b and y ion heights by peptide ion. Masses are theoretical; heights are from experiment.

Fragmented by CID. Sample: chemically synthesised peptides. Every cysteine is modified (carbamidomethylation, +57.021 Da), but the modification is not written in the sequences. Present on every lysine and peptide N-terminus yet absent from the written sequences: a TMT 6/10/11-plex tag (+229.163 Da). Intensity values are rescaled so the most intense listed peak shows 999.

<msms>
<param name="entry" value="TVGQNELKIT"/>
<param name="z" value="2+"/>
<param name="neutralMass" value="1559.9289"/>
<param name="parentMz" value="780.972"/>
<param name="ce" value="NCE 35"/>
<mzs>331.218 430.286 487.308 590.407 615.366 664.901 703.492 721.443 729.409 832.534 858.452 946.577 971.536 1074.636 1131.657 1230.725</mzs>
<intensities>80 80 30 70 60 569 140 999 50 40 110 60 70 20 150 80</intensities>
<ann>"b1" "b2" "b3" "y3" "b4" "b8^2" "y4" "b9^2" "b5" "y5" "b6" "y6" "b7" "y7" "y8" "y9"</ann>
</msms>

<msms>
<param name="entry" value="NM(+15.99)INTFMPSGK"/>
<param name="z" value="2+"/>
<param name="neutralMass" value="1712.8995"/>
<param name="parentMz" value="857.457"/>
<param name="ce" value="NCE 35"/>
<mzs>344.213 376.276 433.297 491.249 520.329 604.333 617.382 718.376 748.422 819.423 895.491 966.492 996.539 1097.532 1110.582 1223.666 1281.617 1338.638 1370.701</mzs>
<intensities>100 80 90 60 50 60 999 50 280 70 160 160 130 460 240 90 40 20 30</intensities>
<ann>"b1" "y1" "y2" "b2" "y3" "b3" "y4" "b4" "y5" "b5" "y6" "b6" "y7" "b7" "y8" "y9" "b9" "b10" "y10"</ann>
</msms>

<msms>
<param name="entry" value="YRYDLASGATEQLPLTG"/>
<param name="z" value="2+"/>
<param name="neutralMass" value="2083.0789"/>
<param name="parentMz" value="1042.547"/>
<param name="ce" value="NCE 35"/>
<mzs>387.224 500.308 549.335 578.303 613.822 664.346 712.398 728.867 757.409 792.896 827.425 849.438 897.965 940.509 954.507 986.515 1005.031 1011.546 1098.578 1155.600 1226.637 1257.668 1327.684 1456.727 1584.786 1697.870</mzs>
<intensities>80 30 20 10 30 40 20 220 10 719 400 999 220 150 450 10 280 130 40 30 90 20 40 100 110 430</intensities>
<ann>"y4" "y5" "b2" "b8^2" "b9^2" "b10^2" "b3" "b11^2" "y7" "b12^2" "b4" "b13^2" "b14^2" "b5" "b15^2" "y10" "b16^2" "b6" "b7" "b8" "b9" "y13" "b10" "b11" "b12" "b13"</ann>
</msms>

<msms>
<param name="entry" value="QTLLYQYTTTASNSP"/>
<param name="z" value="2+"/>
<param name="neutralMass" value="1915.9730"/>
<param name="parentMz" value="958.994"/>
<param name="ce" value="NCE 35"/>
<mzs>572.361 685.445 778.358 848.508 941.421 976.567 1139.630 1232.543 1240.677 1341.725 1442.773 1513.810 1600.842</mzs>
<intensities>125 500 125 500 999 375 500 250 250 375 375 500 250</intensities>
<ann>"b3" "b4" "y8" "b5" "y9" "b6" "b7" "y11" "b8" "b9" "b10" "b11" "b12"</ann>
</msms>